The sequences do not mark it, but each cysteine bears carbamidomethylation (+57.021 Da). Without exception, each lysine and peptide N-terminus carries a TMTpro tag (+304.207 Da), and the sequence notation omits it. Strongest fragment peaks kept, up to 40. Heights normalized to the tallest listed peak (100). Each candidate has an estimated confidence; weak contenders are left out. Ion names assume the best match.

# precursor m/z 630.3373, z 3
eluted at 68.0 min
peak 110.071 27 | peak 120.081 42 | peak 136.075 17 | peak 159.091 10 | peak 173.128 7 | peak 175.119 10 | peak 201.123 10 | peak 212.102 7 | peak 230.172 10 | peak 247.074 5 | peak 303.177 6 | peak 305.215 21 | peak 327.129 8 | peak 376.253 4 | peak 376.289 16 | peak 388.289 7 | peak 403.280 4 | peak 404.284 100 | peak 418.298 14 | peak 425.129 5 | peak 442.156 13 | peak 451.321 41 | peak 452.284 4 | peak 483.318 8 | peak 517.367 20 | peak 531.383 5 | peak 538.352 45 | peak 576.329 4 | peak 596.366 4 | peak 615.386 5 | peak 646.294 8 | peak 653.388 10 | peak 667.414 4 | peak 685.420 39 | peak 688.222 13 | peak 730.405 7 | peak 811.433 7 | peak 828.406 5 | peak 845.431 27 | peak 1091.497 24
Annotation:
immonium F 120.081
internal PN 212.102
internal DM 247.074
intact tag 305.215
internal PND 327.129
a1 376.289
b1 404.284
internal PNDD 442.156
y1 451.321
y2 538.352
b3 615.386
y3-H2O 667.414
y3 685.420
internal PNDDMD 688.222
b4 730.405
b5-NH3 828.406
b5 845.431
b7 1091.497
Best hit: VPNDDMDIFSK
Match probability: 99%
Close rivals: -
Formula: C71[13C]14H135N15[15N]4O26S
Precursor error: +0.2 ppm
Intensity explained: 67%
Source protein: Uncharacterized protein FLJ45252 (Q6ZSR9)
Protein positions: 135-145
Neutral mass: 1887.990 Da
Order not fixed by the main ion series: P2-N3, M6-D7

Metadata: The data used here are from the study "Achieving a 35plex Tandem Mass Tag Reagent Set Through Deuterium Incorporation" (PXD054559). The sample analysed here came from Homo sapiens. Experimental condition: material: cells. Proteins were subjected to digestion with trypsin. The method of fragmentation was HCD.